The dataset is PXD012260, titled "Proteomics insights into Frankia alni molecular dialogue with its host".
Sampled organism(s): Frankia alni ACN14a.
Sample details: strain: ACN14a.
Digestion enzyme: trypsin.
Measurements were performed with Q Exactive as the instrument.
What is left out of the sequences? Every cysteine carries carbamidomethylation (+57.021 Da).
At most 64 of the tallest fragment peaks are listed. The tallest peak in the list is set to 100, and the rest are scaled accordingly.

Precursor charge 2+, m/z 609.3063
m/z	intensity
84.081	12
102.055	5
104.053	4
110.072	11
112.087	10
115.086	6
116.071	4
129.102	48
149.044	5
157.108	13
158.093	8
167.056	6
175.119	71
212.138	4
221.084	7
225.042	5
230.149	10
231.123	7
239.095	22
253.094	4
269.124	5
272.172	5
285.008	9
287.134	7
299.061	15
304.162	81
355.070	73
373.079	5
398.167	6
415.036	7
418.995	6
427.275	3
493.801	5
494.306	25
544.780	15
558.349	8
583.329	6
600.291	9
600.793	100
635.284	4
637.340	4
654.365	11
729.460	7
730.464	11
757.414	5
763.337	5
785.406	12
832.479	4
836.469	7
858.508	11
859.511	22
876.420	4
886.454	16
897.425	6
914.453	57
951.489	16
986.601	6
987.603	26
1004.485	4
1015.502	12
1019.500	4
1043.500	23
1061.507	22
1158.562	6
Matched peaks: 175.119 y1 +R | 304.162 y2 +E | 635.284 y5 +AME | 763.337 y6 +Q | 876.420 y7 +I | 1004.485 y8 +Q | 1061.507 y9 +G | 583.329 b5 | 654.365 b6 +A | 785.406 b7 +M | 914.453 b8 +E | 1043.500 b9 +E | 157.108 y1-18 | 158.093 y1-17 | 287.134 y2-17 | 637.340 b6-17 | 897.425 b8-17 | 757.414 a7 | 886.454 a8 | 1015.502 a9 | 600.291 parent-18^2 | 600.793 parent-17^2 | 102.055 immonium E | 104.053 immonium M | 112.087 immonium R-17
Call: RGQIQAMEER, confident, 99%
PTMs: none | Elemental formula: C48H84N18O17S | Backbone bonds with an ion: 9 of 9 | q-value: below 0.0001 | Measured neutral mass: 1216.598 Da | Residues whose order the peaks leave open: none